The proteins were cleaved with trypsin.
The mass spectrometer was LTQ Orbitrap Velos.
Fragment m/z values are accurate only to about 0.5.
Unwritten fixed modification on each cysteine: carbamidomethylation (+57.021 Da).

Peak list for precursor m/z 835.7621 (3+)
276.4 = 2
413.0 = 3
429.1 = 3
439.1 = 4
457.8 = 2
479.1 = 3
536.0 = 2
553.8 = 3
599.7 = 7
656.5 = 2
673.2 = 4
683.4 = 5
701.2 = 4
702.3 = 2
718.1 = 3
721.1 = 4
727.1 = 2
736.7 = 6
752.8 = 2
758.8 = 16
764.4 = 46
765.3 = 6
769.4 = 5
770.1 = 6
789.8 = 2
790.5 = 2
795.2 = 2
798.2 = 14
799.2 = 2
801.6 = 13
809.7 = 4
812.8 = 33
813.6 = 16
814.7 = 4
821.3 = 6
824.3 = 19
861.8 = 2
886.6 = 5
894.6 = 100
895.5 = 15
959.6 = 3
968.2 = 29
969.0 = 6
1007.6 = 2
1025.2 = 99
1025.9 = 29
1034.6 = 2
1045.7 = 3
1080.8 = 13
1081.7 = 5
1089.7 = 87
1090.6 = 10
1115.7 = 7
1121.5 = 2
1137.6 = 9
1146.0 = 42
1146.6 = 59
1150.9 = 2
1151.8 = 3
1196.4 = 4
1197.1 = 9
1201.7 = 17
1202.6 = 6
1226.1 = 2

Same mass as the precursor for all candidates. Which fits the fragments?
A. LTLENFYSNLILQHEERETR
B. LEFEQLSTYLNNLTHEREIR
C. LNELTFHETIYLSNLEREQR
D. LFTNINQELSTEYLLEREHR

Option: A; peptide: LTLENFYSNLILQHEERETR.

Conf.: 0.99
Fragment assignments: y14++ (894.6), y16++ (1025.2), y17++ (1089.7), y18+++ (764.4), y18++ (1146.0), y13++ (812.8), y15++ (968.2), y18-H2O+++ or y18-NH3+++ (758.8), y19+++ (798.2), y17-H2O++ (1080.8), b18++ (1115.7), y12++ (769.4)